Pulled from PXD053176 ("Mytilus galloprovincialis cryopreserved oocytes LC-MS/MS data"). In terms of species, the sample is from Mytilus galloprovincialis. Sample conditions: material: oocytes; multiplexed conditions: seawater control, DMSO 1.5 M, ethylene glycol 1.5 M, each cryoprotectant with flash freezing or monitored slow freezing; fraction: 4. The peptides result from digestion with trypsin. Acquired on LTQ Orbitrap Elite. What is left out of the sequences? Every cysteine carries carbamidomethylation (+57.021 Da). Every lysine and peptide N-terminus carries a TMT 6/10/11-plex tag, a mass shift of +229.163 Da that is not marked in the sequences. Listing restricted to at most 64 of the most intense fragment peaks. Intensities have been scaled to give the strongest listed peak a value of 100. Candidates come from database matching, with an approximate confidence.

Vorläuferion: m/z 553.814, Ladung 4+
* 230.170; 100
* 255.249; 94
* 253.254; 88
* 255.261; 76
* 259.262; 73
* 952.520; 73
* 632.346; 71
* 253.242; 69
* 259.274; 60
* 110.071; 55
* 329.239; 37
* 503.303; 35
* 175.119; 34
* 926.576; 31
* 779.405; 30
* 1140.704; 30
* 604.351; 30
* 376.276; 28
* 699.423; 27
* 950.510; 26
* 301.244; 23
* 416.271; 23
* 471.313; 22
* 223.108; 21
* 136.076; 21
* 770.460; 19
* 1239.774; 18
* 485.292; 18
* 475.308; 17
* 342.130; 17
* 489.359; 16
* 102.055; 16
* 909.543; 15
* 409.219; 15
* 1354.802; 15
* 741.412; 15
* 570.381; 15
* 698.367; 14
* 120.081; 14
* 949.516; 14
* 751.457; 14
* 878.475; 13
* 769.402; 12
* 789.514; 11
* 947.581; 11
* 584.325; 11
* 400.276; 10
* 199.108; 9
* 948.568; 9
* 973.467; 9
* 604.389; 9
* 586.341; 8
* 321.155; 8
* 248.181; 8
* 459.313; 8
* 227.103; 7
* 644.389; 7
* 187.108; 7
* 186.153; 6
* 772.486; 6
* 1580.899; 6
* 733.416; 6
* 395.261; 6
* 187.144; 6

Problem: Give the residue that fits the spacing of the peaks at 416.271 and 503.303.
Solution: A gap of 87.032 fits serine (S), residue mass 87.032.

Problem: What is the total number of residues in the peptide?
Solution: Residues: 16.

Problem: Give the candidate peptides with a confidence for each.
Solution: {"VSSEPEDVTIHSGLKR": "secure, 99%"}

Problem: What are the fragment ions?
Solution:
m/z 175.12: y(1)+
m/z 789.51: y(5)+
m/z 395.26: y(5)++
m/z 926.58: y(6)+
m/z 1140.70: y(8)+
m/z 1239.77: y(9)+
m/z 1354.80: y(10)+
m/z 1580.90: y(12)+
m/z 329.24: b(1)+
m/z 416.27: b(2)+
m/z 503.30: b(3)+
m/z 632.35: b(4)+
m/z 973.47: b(7)+
m/z 772.49: y(5)-NH3+
m/z 909.54: y(6)-NH3+
m/z 733.42: y(11)-H2O++
m/z 485.29: b(3)-H2O+
m/z 301.24: a(1)+
m/z 475.31: a(3)+
m/z 604.35: a(4)+
m/z 342.13: int. PED
m/z 102.06: immonium E
m/z 110.07: immonium H
m/z 230.17: cleaved tag
Looks chimeric with: VAAVEAYR/2 at m/z 554.32, with b(2)+ 400.28, y(3)+ 409.22, b(3)+ 471.31, b(4)+ 570.38, b(5)+ 699.42, b(6)+ 770.46, y(7)+ 779.41